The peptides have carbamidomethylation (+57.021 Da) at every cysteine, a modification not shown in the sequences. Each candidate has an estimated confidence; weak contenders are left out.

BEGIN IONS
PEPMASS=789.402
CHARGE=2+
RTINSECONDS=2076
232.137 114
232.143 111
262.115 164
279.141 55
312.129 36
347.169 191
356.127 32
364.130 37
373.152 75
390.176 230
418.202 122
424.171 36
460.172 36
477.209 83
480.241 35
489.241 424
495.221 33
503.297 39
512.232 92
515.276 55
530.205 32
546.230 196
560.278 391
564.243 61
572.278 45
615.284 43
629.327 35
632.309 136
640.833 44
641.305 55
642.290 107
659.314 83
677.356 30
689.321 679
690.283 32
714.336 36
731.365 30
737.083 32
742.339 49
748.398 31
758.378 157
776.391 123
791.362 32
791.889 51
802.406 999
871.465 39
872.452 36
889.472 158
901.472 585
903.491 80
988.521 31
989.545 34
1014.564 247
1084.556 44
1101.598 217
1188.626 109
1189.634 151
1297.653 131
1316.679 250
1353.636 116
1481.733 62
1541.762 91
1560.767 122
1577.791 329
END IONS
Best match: FNQSSLVIEAAAN[Deamidated]GR
Assignment confidence: secure, 98%
Not ruled out: n/a
Share of listed intensity explained: 75%
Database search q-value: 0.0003
From protein: LysR-family transcriptional regulator (CCNA_01174, A0A0H3C7A7)
Protein positions: 230-244
Marked peaks:
  232.143 y2
  262.115 b2
  347.169 y3
  373.152 b3-NH3
  390.176 b3
  418.202 y4
  477.209 b4
  489.241 y5
  546.230 b5-H2O
  560.278 y6
  564.243 b5
  659.314 b6-H2O
  689.321 y7
  748.398 a7
  758.378 b7-H2O
  776.391 b7
  802.406 y8
  871.465 b8-H2O
  872.452 b8-NH3
  889.472 b8
  901.472 y9
  1014.564 y10
  1084.556 y11-NH3
  1101.598 y11
  1188.626 y12
  1189.634 y12 13C
  1316.679 y13
  1577.791 prec

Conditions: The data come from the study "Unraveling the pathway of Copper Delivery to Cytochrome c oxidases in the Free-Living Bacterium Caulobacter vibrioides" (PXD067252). Source organism: Caulobacter vibrioides NA1000. Sample conditions: strain: NA1000; material: whole cells. The protease used was trypsin. Spectra were acquired on timsTOF Pro.